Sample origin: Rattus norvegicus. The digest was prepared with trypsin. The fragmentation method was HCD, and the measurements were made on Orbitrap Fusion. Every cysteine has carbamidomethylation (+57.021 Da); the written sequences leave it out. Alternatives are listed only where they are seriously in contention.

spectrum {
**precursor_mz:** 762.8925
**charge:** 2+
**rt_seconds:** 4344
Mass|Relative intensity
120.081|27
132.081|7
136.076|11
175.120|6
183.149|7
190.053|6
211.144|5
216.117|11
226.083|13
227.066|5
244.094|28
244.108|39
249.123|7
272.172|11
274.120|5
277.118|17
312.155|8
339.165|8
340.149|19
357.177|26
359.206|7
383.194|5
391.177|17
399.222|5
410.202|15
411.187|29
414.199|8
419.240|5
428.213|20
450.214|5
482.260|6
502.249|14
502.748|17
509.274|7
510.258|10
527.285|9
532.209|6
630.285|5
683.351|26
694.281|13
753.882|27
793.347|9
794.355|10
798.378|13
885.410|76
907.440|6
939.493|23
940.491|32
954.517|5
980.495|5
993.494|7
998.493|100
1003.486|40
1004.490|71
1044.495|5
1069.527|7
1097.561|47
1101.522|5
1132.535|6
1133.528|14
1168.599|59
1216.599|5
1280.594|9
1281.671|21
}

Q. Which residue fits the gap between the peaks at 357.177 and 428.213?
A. A residue mass of 71.037, that of alanine (A), matches the observed gap of 71.036.

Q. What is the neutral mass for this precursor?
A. Take the m/z, subtract 1.00728, multiply what remains by 2, and you get 1523.770 Da.

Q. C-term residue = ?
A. It is arginine (R).

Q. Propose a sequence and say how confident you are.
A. QDIAVISDTYFPR
Probability: 0.90

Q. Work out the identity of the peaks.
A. 120.081 immonium F, 136.076 immonium Y, 175.120 y1, 226.083 b2-H2O, 227.066 b2-NH3, 244.094 b2, 272.172 y2, 339.165 b3-H2O, 340.149 b3-NH3, 357.177 b3, 391.177 y6-NH3²⁺, 399.222 internal-DIAV, 410.202 b4-H2O, 411.187 b4-NH3, 419.240 y3, 428.213 b4, 509.274 b5-H2O, 510.258 b5-NH3, 527.285 b5, 683.351 y5, 753.882 parent-H2O²⁺, 798.378 y6, 885.410 y7, 998.493 y8, 1097.561 y9, 1168.599 y10
Another precursor seems to contribute: GWFEPLVEDM[Oxidation]QR [z=2] - 244.108 b2, 450.214 y3, 694.281 y5, 793.347 y6, 1003.486 y8, 1132.535 y9